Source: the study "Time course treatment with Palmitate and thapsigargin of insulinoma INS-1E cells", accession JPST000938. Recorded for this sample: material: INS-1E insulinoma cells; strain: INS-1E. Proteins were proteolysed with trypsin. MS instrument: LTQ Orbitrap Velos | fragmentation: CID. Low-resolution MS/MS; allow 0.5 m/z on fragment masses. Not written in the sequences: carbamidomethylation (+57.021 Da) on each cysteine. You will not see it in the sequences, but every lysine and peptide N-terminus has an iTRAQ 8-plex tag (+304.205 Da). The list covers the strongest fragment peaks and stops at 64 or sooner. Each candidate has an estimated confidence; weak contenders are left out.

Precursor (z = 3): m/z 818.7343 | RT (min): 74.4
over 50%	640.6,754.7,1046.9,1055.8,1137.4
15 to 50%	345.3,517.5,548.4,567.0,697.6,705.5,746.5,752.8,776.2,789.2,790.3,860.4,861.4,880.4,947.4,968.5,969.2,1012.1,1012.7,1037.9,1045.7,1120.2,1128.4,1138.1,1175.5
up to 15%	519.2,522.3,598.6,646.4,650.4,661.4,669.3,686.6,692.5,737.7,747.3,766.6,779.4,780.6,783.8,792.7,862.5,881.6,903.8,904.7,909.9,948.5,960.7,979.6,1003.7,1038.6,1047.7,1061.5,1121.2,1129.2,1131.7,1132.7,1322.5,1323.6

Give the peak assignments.
345.3	y2
519.2	y4
860.4	y7
947.4	y8
1061.5	y9
1175.5	y10
1322.5	y11
548.4	b2
792.7	b4
517.5	b6++
1132.7	b7
567.0	b7++
640.6	b8++
697.6	b9++
754.7	b10++
968.5	b14++
1012.1	b15++
1055.8	b16++
1137.4	b17++
789.2	b11-H2O++
1046.9	b16-H2O++
1128.4	b17-H2O++
861.4	y7 iso1
948.5	y8 iso1

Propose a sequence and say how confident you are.
RSPFLQVFNNSPDESSYY
Probability: 0.99

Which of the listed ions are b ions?
b2, b4, b6, b7, b8, b9, b10, b14, b15, b16 and b17.

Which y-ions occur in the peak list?
y2, y4, y7, y8, y9, y10 and y11.

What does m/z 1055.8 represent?
The signal at m/z 1055.8 is annotated b16++: the first 16 residues (RSPFLQVFNNSPDESS), charge 2+.

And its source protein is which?
Protein transport protein SEC23 (Sec23b, A0A8I5ZKS5, Rattus norvegicus), residues 588 to 605 (shared; other genes: 1).